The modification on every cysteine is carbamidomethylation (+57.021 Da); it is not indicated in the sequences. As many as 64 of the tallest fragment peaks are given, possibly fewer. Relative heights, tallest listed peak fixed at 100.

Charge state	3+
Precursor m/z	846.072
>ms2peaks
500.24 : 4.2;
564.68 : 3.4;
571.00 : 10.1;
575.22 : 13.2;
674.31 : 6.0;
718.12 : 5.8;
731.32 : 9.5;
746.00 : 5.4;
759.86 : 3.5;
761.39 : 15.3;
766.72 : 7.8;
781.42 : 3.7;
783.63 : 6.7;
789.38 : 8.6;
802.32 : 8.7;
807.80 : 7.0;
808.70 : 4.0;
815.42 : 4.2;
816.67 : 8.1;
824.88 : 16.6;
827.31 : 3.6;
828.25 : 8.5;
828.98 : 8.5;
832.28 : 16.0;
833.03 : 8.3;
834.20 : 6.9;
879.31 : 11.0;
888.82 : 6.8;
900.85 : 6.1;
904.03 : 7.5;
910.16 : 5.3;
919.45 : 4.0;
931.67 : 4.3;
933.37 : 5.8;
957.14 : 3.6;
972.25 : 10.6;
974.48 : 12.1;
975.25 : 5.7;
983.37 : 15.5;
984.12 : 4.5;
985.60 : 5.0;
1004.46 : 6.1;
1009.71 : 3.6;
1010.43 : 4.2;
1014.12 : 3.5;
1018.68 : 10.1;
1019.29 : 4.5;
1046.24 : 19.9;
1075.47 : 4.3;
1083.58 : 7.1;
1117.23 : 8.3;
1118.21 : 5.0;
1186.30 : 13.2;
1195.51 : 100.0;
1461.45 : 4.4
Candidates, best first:
#1 GIEAEAFDAAAASGEAAATASVEEGIK (confidence 0.99)
Elemental formula: C107H170N28O43; Matched intensity: 71%; Precursor neutral mass: 2535.194 Da
What each peak is: y5 575.22, y6 674.31, y7 761.39, y8 832.28, y9 933.37, y10 1004.46, y11 1075.47, y17(2+) 781.42, y18(2+) 816.67, y21(2+) 983.37, y22(2+) 1018.68, y23(2+) 1083.58, b6 571.00, b7 718.12, b8 833.03, b9 904.03, b11 1046.24, b12 1117.23, b16 1461.45, b16(2+) 731.32, b17(2+) 766.72, b18(2+) 802.32, b21(2+) 931.67, b26(2+) 1195.51, y21-H2O(2+) 974.48, b10-H2O 957.14, b20-H2O(2+) 879.31, b22-H2O(2+) 972.25, b13-H2O or b26-H2O(2+) 1186.30, b12 13C 1118.21

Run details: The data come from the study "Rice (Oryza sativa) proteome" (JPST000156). The biological source of the sample is Oryza sativa. Digestion protease: trypsin. The peptides were measured on LTQ Orbitrap. Fragments were measured at unit resolution, so match them within 0.5 m/z.